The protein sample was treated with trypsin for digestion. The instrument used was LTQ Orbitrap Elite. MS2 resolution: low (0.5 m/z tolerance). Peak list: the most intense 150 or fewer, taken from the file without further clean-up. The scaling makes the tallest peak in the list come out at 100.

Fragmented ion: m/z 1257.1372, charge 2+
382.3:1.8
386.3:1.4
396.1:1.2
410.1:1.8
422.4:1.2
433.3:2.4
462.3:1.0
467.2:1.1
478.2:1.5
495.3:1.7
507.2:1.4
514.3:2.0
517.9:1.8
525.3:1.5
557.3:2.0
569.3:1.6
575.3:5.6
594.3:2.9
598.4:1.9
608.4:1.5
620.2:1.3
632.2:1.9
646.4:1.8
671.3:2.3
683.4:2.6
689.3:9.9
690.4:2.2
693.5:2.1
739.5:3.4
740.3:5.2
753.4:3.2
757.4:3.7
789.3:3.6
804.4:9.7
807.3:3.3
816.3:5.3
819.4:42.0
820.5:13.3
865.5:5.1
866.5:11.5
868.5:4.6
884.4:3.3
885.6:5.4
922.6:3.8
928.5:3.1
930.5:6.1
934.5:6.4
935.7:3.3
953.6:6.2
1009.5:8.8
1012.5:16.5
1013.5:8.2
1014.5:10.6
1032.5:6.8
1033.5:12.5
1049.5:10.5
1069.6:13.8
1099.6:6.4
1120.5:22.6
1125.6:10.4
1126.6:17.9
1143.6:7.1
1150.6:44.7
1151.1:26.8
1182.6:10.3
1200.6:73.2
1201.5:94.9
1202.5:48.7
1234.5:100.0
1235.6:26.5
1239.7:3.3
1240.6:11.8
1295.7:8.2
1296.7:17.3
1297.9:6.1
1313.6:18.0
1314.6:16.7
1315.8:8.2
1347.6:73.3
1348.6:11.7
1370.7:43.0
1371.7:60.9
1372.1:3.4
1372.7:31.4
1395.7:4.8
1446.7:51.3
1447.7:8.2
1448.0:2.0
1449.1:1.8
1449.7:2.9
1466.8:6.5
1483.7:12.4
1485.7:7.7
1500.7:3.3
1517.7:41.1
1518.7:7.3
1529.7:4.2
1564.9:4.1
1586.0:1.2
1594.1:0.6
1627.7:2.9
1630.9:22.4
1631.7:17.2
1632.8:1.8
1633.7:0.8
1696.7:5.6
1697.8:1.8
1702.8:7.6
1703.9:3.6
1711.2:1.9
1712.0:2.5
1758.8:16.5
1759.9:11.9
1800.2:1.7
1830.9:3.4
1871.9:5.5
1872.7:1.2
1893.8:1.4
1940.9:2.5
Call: TLPSVWQAFIGLPAEVDGAEQER
Probability: 90%
Also possible: nothing close
Mods: none
Chemical formula: C113H173N29O36
Calculated mass: 2512.2598 Da
Mass error: +0.0 ppm
Intensity explained: 26%
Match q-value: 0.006
Order taken from the database: T1-A8, P13-A14, E15-V16, G18-R23
Explained peaks:
mz,ion
671.3,y6-H2O
689.3,y6
690.4,y6 isotope
804.4,y7
865.5,b8-H2O
866.5,b8-NH3
1012.5,b9-H2O
1014.5,y9-H2O
1032.5,y9
1125.6,b10-H2O
1126.6,b10-NH3
1143.6,b10
1182.6,y11-H2O or b11-H2O
1200.6,y11
1295.7,b12-H2O
1296.7,b12-NH3
1297.9,b12-NH3 isotope
1313.6,y12
1314.6,y12 isotope
1370.7,y13
1483.7,y14
1630.9,y15
1631.7,y15 isotope